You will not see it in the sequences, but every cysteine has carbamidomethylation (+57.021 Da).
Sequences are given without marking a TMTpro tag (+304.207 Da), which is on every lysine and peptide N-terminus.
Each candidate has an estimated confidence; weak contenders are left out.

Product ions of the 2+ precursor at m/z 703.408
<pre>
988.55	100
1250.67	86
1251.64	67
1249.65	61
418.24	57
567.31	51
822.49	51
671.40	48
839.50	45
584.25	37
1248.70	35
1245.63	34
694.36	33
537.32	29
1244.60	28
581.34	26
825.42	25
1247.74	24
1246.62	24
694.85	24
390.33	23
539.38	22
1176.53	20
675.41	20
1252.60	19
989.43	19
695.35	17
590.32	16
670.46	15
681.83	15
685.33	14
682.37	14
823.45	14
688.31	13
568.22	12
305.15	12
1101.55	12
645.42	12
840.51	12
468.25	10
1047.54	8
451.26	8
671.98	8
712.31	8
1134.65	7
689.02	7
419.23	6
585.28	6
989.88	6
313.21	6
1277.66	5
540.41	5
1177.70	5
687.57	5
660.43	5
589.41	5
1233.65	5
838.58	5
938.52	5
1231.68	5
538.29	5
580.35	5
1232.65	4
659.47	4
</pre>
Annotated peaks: 390.33 (a(1)), 418.24 (b(1)), 419.23 (b(1) iso1), 567.31 (y(5)-NH3), 568.22 (y(5)-NH3 iso1), 581.34 (b(2)), 584.25 (y(5)), 585.28 (y(5) iso1), 712.31 (y(6)), 822.49 (b(4)), 823.45 (b(4) iso1), 825.42 (y(7)), 988.55 (y(8)), 989.43 (y(8) iso1), 1047.54 (b(6)), 1134.65 (b(7)), 1231.68 (b(8)), 1232.65 (b(8) iso1)
Rank 1: IYIQPQSPR
Probability: 0.99
Calculated monoisotopic mass: 1404.8050 Da | Backbone bonds with an ion: 7 of 8 | Source protein: Regulator of G-protein signaling 13 (RGS13, O14921) | Organism: Homo sapiens | Neutral mass: 1404.801 Da

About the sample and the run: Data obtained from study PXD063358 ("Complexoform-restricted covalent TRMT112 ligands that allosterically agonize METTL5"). Sample source (organism): Homo sapiens. Sample details: strain: Ramos; material: cells; extract: streptavidin enrichment of probe-labelled proteins (protein-directed ABPP); method: TMT multiplex, MS3, Orbitrap; multiplexed conditions: DMSO or competitors FWG-1A, FWG-1B, FWG-2A, FWG-2B (50 µM, 3 h) followed by alkyne probes FWG-3A, FWG-3B, FWG-4A, FWG-4B (10 µM, 1 h); fraction: 09. Protease used: trypsin. Fragmented by CID. Expect fragment mass errors of up to 0.5 m/z.